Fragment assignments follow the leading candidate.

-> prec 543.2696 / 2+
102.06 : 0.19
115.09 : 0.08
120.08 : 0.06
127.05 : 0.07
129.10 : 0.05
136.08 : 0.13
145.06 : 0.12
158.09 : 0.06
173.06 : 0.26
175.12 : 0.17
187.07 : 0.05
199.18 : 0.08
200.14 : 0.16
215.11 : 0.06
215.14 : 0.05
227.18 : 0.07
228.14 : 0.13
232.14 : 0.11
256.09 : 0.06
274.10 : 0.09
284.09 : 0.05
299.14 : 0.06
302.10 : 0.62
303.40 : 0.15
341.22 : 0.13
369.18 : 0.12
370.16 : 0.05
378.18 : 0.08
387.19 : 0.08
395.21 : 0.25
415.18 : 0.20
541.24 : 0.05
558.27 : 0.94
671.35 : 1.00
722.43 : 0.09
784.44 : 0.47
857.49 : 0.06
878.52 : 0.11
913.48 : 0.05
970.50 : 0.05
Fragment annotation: 175.12 [y1 +R]; 232.14 [y2 +G]; 395.21 [y3 +Y]; 558.27 [y4 +Y]; 671.35 [y5 +L]; 784.44 [y6 +L]; 913.48 [y7 +E]; 970.50 [y8 +G]; 173.06 [b2 +N[+0.9840]G]; 302.10 [b3 +E]; 415.18 [b4 +L]; 158.09 [y1-NH3]; 215.11 [y2-NH3]; 378.18 [y3-NH3]; 541.24 [y4-NH3]; 284.09 [b3-H2O]; 145.06 [a2]; 274.10 [a3]; 387.19 [a4]; 187.07 [int. GE]; 199.18 [int. LL-CO]; 227.18 [int. LL]; 102.06 [immonium E]; 136.08 [immonium Y]
Best candidate: N[+0.9840]GELLYYGR - 99%
Molecular formula: C49H72N12O16; Mass error: +5.3 ppm; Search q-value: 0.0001; Measured neutral mass: 1084.525 Da; Order not shown by the fragments: none

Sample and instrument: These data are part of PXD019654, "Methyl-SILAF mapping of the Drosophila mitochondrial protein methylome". The sample is from Drosophila melanogaster. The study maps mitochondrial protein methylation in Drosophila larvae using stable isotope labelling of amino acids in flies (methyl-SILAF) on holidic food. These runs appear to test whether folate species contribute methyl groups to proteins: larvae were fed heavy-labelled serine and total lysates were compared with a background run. Proteins were digested with trypsin. The peptide ions were fragmented by HCD.